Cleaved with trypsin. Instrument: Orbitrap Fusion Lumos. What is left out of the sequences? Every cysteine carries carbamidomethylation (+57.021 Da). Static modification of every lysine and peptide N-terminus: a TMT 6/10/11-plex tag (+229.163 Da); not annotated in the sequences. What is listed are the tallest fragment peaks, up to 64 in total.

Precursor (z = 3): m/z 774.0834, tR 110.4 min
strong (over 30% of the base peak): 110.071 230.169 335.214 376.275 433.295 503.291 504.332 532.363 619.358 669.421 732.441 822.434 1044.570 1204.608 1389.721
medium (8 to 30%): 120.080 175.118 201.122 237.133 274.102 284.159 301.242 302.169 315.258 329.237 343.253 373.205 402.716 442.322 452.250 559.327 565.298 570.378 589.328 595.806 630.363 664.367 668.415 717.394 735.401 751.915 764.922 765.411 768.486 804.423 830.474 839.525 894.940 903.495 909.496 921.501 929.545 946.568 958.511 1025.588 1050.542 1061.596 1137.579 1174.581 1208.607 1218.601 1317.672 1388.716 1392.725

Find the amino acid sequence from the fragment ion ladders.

Precursor m/z 774.0834 at 3+ works out to 2319.228 Da neutral mass.

y-ion series, C-terminus onward, starting at 19.018 (water plus a proton):
y1 376.275: +357.257 = K(+229.16)
y2 433.295: +57.020 = G
y3 532.363: +99.068 = V
y4 669.421: +137.058 = H
y5 768.486: +99.065 = V
y6 839.525: +71.039 = A
y(n) 1025.588: +186.063 = a gap consistent with W, or A + D, or E + G
Last y -> MH+ (whole peptide): 1294.65 = unidentified residues

b series, read from the N-terminus, starting from a proton (1.007):
b(n) 565.298: +564.291 = unidentified residues
b(n) 664.367: +99.069 = V
b(n) 735.401: +71.034 = A
b(n) 822.434: +87.033 = S
b(n) 921.501: +99.067 = V
b(n) 1050.542: +129.041 = E
b(n) 1137.579: +87.037 = S
b(n) 1208.607: +71.028 = A

b 1208.607 plus y 1025.588 differs from the neutral mass plus two protons by 87.05 = S

Together the steps give [564.291 Da]VASVESAS[186.063 Da]AVHVGK, with each open stretch written as its mass.

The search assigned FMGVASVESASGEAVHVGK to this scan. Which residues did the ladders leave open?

(+229.16)-FMG accounts for the 564.291 gap (calc. 564.293).
GE accounts for the 186.063 gap (calc. 186.064).
Its calculated mass is 2319.230 Da, and the precursor gives 2319.228.

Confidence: 99%
Fragment assignments: 110.071 (immonium H) | 120.080 (immonium F) | 230.169 (whole tag) | 274.102 (internal-SGE) | 335.214 (y4 2+) | 376.275 (y1) | 433.295 (y2) | 532.363 (y3) | 565.298 (b3) | 664.367 (b4) | 669.421 (y4) | 717.394 (b5-H2O) | 735.401 (b5) | 768.486 (y5) | 804.423 (b6-H2O) | 822.434 (b6) | 839.525 (y6) | 894.940 (b16 2+) | 903.495 (b7-H2O) | 921.501 (b7) | 1025.588 (y8) | 1050.542 (b8) | 1137.579 (b9) | 1208.607 (b10)